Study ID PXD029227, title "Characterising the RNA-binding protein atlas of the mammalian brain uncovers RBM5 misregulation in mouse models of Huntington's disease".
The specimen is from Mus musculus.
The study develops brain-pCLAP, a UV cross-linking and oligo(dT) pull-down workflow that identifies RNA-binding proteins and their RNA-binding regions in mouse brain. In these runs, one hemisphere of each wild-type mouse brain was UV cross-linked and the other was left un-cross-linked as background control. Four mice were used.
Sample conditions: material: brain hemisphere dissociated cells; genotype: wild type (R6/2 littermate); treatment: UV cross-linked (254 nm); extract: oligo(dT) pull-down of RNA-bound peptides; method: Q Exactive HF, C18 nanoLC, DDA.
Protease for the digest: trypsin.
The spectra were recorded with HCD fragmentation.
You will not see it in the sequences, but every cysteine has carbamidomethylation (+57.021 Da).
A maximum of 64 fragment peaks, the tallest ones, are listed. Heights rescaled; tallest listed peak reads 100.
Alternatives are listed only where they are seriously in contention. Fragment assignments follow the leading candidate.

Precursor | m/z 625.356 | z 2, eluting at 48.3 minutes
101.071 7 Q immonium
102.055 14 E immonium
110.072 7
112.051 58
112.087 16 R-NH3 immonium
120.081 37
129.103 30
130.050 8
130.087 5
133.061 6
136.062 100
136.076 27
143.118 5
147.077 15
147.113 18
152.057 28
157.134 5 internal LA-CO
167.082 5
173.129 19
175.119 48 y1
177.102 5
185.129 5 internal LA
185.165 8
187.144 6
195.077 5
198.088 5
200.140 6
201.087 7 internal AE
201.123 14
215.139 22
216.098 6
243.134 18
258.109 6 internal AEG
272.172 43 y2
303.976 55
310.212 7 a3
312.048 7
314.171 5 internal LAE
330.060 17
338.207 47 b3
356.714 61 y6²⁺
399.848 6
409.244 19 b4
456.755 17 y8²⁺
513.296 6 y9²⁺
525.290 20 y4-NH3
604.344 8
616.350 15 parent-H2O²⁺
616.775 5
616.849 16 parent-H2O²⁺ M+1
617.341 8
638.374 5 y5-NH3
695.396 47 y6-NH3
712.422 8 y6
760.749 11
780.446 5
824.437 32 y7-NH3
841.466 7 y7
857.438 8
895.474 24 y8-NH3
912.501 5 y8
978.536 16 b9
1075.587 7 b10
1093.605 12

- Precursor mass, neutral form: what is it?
  Mass (neutral) 1248.697 Da, computed as (m/z − 1.00728) × 2.

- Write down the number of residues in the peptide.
  It has 11 residues.

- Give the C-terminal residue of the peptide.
  Arginine, R.

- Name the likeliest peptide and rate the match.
  [Gln->pyro-Glu]-QLLAEGINRPR
Assignment confidence: confident

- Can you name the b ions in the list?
  b3, b4, b9 and b10.